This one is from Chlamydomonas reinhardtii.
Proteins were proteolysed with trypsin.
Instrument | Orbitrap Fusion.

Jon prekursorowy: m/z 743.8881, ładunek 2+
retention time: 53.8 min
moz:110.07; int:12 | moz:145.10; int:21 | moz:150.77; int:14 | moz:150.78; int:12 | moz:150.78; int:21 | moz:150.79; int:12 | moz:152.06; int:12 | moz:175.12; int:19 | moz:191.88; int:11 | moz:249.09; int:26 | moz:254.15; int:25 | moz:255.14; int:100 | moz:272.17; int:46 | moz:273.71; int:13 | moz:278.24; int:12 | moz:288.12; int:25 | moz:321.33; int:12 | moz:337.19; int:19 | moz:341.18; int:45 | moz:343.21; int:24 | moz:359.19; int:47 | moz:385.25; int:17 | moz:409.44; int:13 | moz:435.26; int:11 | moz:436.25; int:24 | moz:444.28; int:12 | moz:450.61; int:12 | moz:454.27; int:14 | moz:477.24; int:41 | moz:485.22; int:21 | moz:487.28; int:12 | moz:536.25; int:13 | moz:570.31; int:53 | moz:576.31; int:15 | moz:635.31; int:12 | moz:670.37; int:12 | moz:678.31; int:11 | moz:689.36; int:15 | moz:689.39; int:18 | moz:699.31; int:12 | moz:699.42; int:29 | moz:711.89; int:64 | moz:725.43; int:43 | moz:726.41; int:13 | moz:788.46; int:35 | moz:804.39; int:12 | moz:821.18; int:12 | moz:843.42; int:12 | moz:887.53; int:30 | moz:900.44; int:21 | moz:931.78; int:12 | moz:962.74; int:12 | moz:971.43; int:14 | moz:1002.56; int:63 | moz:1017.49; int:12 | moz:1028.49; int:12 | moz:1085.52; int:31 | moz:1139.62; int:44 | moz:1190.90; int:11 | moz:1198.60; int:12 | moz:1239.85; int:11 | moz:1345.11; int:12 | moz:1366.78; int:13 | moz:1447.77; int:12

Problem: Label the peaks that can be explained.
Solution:
- 110.07: immonium H
- 175.12: y1
- 249.09: b2
- 435.26: y9-H2O 2+
- 477.24: y5
- 485.22: b4
- 536.25: b5-CH4SO
- 570.31: y11 2+
- 576.31: y6
- 635.31: b6-CH4SO
- 670.37: y13 2+
- 689.39: y7
- 699.31: b6
- 711.89: parent-CH4SO 2+
- 788.46: y8
- 887.53: y9
- 1002.56: y10
- 1139.62: y11

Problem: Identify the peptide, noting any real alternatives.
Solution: M[+15.9949]TVHDVVLVGGSTR (prob. 99%)

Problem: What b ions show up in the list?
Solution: b2, b4 and b6.

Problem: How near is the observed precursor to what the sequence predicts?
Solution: Using the theoretical m/z of 743.8878, one obtains an error of +0.5 ppm.